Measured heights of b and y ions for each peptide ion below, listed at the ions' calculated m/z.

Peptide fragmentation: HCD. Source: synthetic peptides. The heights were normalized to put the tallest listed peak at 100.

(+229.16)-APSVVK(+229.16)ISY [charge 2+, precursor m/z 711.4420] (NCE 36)
269.113 2 y2
301.207 100 b1
398.260 3 b2
485.292 9 b3
520.847 51 b6^2
561.342 4 y8^2
577.389 30 b7^2
584.361 23 b4
620.905 18 b8^2
683.429 24 b5
739.455 30 y4
838.524 20 y5
937.592 6 y6
1024.624 7 y7
1040.687 1 b6
1121.677 83 y8

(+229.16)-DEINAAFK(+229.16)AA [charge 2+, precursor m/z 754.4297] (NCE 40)
345.197 67 b1
474.240 100 b2
518.350 34 y3
587.324 29 b3
665.418 38 y4
674.387 35 b8^2
701.367 63 b4
709.906 10 b9^2
736.456 28 y5
772.404 53 b5
807.493 19 y6
843.441 54 b6
921.536 21 y7
990.509 25 b7
1034.620 8 y8
1163.662 6 y9

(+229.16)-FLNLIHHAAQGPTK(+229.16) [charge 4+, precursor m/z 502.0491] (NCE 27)
239.165 1 y2^2
287.692 100 y3^2
316.202 21 y4^2
368.889 3 b7^3
376.276 63 y1
377.239 3 b1
380.232 4 y5^2
392.568 10 b8^3
416.247 10 b9^3
458.933 37 b10^3
477.323 86 y2
477.940 44 b11^3
484.300 15 b6^2
490.323 6 b2
510.291 2 b12^3
519.798 4 y8^2
543.974 3 b13^3
552.829 36 b7^2
574.376 42 y3
588.348 54 b8^2
604.366 21 b3
623.867 78 b9^2
631.398 36 y4
644.870 3 y10^2
687.896 42 b10^2
716.407 65 b11^2
830.534 8 b5
967.593 7 b6

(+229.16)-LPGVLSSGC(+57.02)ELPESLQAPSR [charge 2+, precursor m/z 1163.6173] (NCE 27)
175.119 3 y1
343.254 100 b1
359.204 12 y3
430.241 7 y4
440.307 2 b2
497.328 2 b3
558.299 5 y5
596.397 14 b4
671.383 2 y6
709.481 12 b5
758.416 8 y7
796.513 5 b6
883.545 3 b7
984.511 22 y9
992.494 63 y19^2
1097.595 6 y10
1100.597 1 b9
1226.638 2 y11
1229.640 6 b10
1342.724 8 b11
1386.668 1 y12
1443.690 2 y13
1530.722 2 y14
1568.819 2 b13
1617.754 3 y15
1730.838 2 y16
1983.980 6 y19

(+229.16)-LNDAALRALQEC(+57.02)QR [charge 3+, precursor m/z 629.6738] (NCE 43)
175.119 100 y1
303.178 13 y2
343.254 21 b1
457.297 23 b2
463.208 29 y3
492.295 20 b7^2
527.814 10 b8^2
530.769 3 y8^2
572.324 98 b3
584.356 11 b9^2
592.251 16 y4
643.361 42 b4
648.385 15 b10^2
658.349 44 y11^2
712.907 10 b11^2
714.398 46 b5
720.309 21 y5
772.884 5 y13^2
792.922 2 b12^2
827.482 10 b6
856.951 6 b13^2
904.431 29 y7

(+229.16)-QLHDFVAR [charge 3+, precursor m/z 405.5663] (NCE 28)
120.081 3 immonium F
175.119 13 y1
246.156 10 y2
246.650 1 y4^2
304.690 51 b3^2
345.224 26 y3
358.229 41 b1
362.203 100 b4^2
372.693 24 y6^2
429.235 3 y7^2
435.737 18 b5^2
471.313 84 b2
485.271 6 b6^2
492.293 63 y4
520.790 3 b7^2
607.320 94 y5
723.399 2 b4
744.379 6 y6
857.463 1 y7

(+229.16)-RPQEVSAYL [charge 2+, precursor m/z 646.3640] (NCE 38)
132.102 13 y1
295.165 43 y2
370.716 37 b4^2
386.271 18 b1
420.250 22 b5^2
463.766 100 b6^2
483.324 2 b2
499.285 90 b7^2
580.817 35 b8^2
611.383 2 b3
740.425 10 b4
839.494 6 b5
926.526 15 b6
997.563 30 b7
1160.626 4 b8

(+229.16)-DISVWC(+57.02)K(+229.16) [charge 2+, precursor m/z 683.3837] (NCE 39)
345.197 100 b1
376.276 43 y1
458.281 37 b2
536.306 43 y2
545.313 66 b3
644.382 50 b4
722.386 52 y3
821.454 14 y4
830.461 14 b5
908.486 24 y5
990.492 4 b6
1021.570 13 y6

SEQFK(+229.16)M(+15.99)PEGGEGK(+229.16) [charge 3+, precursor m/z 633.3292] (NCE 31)
217.082 22 b2
345.140 16 b3
376.276 23 y1
425.237 21 b5^2
433.297 42 y2
451.743 53 y7^2
498.755 6 b6^2
525.260 10 y8^2
547.281 6 b7^2
562.340 9 y3
611.802 13 b8^2
619.361 24 y4
676.383 100 y5
703.889 24 y9^2
777.424 16 y10^2
805.425 17 y6
841.453 12 y11^2
849.467 23 b5
902.478 92 y7
996.502 22 b6
1049.513 7 y8

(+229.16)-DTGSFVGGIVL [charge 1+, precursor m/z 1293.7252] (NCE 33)
231.170 2 y2
345.197 30 b1
446.245 17 b2
503.266 16 b3
590.298 51 b4
737.367 100 b5
836.435 80 b6
893.457 35 b7
950.478 82 b8
1063.562 67 b9
1162.631 34 b10

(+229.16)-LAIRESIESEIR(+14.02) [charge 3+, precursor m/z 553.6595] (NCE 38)
189.135 92 y1
302.219 100 y2
342.242 17 b4^2
343.254 38 b1
406.763 4 b5^2
414.291 31 b2
450.279 5 b6^2
506.821 3 b7^2
518.293 25 y4
527.375 18 b3
571.343 30 b8^2
614.859 14 b9^2
647.336 30 y5
679.380 62 b10^2
735.922 7 b11^2
760.420 11 y6
847.452 9 y7
976.495 7 y8

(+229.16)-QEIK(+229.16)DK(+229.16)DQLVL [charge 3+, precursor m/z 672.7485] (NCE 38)
132.102 5 y1
231.170 23 y2
344.254 9 y3
358.229 32 b1
479.310 9 b4^2
487.271 41 b2
536.824 100 b5^2
600.355 14 b3
708.945 9 y8^2
765.487 14 y9^2
772.966 27 b7^2
830.008 14 y10^2
836.995 23 b8^2
893.538 14 b9^2
944.598 27 y6
1072.640 5 b5